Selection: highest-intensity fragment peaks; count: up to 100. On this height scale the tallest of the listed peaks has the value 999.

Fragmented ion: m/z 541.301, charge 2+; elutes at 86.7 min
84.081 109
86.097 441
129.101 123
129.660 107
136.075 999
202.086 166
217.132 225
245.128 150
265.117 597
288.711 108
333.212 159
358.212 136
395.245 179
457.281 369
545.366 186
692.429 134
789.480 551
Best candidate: YEPFIVVSK
Chance of being right: 99%
Mods: none
Elemental formula: C53H80N10O14
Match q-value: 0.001
Protein match: Surfeit locus 2 (CHLRE_04g222950v5, A0A2K3DUD4)
Position in protein: 67-75
Taxon: Chlamydomonas reinhardtii
Measured neutral mass: 1080.587 Da
Order not shown by the fragments: Y1-E2, I5-V6, V7-K9
Marked peaks:
imm. K-NH3	84.081
imm. L/I	86.097
y1-H2O	129.101
imm. Y	136.075
int(PF-CO)	217.132
int(PF)	245.128
a2	265.117
y3	333.212
int(PFI)	358.212
y7 2+	395.245
int(PFIV)	457.281
y5	545.366
y6	692.429
y7	789.480

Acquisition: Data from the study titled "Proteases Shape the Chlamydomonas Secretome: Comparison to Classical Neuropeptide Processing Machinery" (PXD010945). Taxon: Chlamydomonas reinhardtii. Sample details: material: soluble secretome of mating gametes; extract: SDS-PAGE gel slice, tryptic digest. Digestion enzyme: trypsin. Mass spectrometer used: Orbitrap Fusion.